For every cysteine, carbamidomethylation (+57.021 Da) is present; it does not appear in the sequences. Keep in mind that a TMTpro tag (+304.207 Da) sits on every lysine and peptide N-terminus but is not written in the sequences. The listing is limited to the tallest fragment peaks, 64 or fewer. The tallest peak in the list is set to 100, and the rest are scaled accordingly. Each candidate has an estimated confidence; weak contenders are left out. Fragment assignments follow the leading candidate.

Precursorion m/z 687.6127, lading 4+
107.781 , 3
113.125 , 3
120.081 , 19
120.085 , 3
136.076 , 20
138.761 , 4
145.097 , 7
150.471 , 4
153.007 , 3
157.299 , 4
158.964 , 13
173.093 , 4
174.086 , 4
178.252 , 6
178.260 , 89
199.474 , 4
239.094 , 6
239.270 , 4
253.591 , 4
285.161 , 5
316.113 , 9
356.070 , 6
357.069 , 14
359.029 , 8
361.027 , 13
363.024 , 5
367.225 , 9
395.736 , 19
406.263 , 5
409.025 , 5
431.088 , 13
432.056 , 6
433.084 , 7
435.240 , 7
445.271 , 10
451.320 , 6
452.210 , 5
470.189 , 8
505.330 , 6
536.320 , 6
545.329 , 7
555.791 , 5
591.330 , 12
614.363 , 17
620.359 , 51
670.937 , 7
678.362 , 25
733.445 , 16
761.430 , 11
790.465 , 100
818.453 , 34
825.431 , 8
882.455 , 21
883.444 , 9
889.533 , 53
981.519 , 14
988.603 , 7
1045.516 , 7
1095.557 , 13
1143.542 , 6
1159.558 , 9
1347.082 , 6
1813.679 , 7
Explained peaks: 120.081 = immonium F, 136.076 = immonium Y, 145.097 = int. TA-CO, 173.093 = int. TA, 316.113 = int. AED, 406.263 = b1, 435.240 = y3, 505.330 = b2, 591.330 = y5, 614.363 = y6-CH4SO, 620.359 = b3, 678.362 = y6, 733.445 = b4, 761.430 = y7-CH4SO, 790.465 = b5, 818.453 = y8-CH4SO, 825.431 = y7, 882.455 = y8, 889.533 = b6, 981.519 = y9-CH4SO, 988.603 = b7, 1045.516 = y9, 1095.557 = y10-CH4SO, 1159.558 = y10
First choice: TVDIGVVTAEDALNYGFSGVM(+15.99)LR
ID confidence: 99%
Modified residues: oxidation on M21; Elemental formula: C115[13C]7H196N28[15N]2O39S; Matched intensity: 58%; Bonds covered: 14 of 22; Neutral mass: 2746.422 Da

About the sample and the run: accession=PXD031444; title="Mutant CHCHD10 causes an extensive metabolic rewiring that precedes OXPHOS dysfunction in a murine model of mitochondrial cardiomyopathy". Source species: Mus musculus. Sample conditions: material: heart. Protein digestion was performed with trypsin. Tandem mass spectra were obtained on Orbitrap Fusion Lumos by means of HCD fragmentation.